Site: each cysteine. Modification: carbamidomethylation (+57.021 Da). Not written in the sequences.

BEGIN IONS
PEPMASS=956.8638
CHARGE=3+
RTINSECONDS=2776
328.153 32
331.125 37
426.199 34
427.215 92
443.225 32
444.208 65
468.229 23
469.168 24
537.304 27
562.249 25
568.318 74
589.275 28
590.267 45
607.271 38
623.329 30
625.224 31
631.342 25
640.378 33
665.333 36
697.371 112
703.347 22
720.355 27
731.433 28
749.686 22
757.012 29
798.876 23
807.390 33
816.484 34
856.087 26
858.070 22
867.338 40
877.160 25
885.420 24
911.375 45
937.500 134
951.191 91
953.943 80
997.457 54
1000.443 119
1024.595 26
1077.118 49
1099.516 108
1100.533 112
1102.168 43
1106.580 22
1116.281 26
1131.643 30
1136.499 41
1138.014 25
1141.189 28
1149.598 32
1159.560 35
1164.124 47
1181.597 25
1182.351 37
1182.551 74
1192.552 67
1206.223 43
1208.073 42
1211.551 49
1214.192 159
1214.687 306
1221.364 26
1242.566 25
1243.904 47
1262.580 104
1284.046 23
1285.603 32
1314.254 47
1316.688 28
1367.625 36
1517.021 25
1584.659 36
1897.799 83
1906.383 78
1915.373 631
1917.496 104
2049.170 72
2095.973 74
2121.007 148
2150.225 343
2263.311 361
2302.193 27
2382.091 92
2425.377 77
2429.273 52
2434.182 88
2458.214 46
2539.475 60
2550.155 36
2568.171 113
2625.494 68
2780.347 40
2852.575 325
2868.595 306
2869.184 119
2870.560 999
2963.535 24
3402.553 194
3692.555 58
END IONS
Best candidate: ENSLYLTAFTVIGIRKAFDICPLVK
Match probability: 90%
Mass error: +2.7 ppm
Matched intensity: 6%
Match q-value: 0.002
Protein: Complement C5 (C5, P01031)
Taxon: Homo sapiens
Precursor neutral mass: 2867.570 Da
Peak annotations: y(18)^2 = 1024.595; y(20)^2 = 1131.643; y(21) = 2425.377; y(23) = 2625.494; b(3) = 331.125; b(4) = 444.208; b(5) = 607.271; b(6) = 720.355; b(4)-H2O = 426.199; precursor-NH3^3 = 951.191

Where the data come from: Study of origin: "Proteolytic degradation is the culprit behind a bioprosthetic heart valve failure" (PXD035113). The sample analysed here came from Homo sapiens. Peptides were generated by digestion with trypsin. The spectra were recorded on maXis.